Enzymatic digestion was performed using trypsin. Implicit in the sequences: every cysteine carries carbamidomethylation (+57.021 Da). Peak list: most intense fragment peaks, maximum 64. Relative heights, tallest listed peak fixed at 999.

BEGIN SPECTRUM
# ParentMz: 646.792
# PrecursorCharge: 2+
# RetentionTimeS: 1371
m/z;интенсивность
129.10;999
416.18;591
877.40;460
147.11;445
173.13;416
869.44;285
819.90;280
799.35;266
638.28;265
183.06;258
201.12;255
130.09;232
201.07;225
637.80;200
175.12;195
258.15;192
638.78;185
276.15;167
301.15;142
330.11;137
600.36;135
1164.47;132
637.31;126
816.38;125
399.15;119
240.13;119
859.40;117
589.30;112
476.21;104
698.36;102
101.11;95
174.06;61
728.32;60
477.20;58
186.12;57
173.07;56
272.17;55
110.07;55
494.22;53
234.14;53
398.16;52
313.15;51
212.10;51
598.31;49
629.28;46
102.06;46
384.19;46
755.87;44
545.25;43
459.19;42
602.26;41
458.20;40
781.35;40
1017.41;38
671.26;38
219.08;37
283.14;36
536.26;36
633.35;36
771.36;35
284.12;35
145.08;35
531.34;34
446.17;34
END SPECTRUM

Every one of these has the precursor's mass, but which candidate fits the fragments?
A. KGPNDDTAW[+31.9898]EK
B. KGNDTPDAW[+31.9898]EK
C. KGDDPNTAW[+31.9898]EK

Answer: C
b and y ions matched: 8 for A, 7 for B and 10 for C.

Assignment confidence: 0.90
What each peak is: 147.11 (y1 +K) | 276.15 (y2 +E) | 494.22 (y3 +W[+31.9898]) | 877.40 (y7) | 1164.47 (y10 +GDD) | 186.12 (b2 +KG) | 301.15 (b3 +D) | 416.18 (b4 +D) | 728.32 (b7 +PNT) | 799.35 (b8 +A) | 129.10 (y1-H2O) | 130.09 (y1-NH3) | 258.15 (y2-H2O) | 476.21 (y3-H2O) | 477.20 (y3-NH3) | 859.40 (y7-H2O) | 283.14 (b3-H2O) | 284.12 (b3-NH3) | 398.16 (b4-H2O) | 399.15 (b4-NH3) | 781.35 (b8-H2O) | 101.11 (a1) | 771.36 (a8) | 638.28 (prec-NH3++) | 212.10 (internal PN) | 313.15 (internal PNT) | 384.19 (internal PNTA) | 602.26 (internal PNTAW[+31.9898]) | 102.06 (immonium E)